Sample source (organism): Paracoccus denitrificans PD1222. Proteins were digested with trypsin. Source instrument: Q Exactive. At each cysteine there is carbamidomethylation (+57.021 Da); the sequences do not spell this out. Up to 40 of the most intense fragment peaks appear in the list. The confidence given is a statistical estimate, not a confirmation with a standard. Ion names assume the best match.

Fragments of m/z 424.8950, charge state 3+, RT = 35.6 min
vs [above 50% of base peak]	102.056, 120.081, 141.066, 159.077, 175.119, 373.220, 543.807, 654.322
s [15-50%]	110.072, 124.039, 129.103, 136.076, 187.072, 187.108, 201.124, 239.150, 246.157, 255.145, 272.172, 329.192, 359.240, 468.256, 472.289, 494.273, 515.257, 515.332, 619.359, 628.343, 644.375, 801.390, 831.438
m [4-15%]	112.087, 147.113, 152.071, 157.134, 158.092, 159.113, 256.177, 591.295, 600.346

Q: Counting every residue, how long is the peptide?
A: 11 amino acid residues.

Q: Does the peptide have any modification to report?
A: No modification to report.

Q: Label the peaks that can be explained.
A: y1 at 175.12 | y2 at 272.17 | y3 at 373.22 | y4 at 472.29 | y5 at 619.36 | y7 at 831.44 | y8++ at 494.27 | y9++ at 543.81 | b2 at 187.07 | b6 at 654.32 | b7 at 801.39 | y1-NH3 at 158.09 | y2-NH3 at 255.15 | a2 at 159.08 | internal-VT at 201.12 | internal-VR at 256.18 | internal-VRPD at 468.26 | immonium E at 102.06 | immonium R-NH3 at 112.09 | immonium F at 120.08

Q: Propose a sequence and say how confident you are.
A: GEVRPDFVTPR [almost certain, 99%]
Probably co-isolated: ARGETIEGVIAR (3+, m/z 424.57): y2 at 246.16 | y3 at 359.24 | b5 at 515.26 | y5 at 515.33 | b6 at 628.34 | y6 at 644.38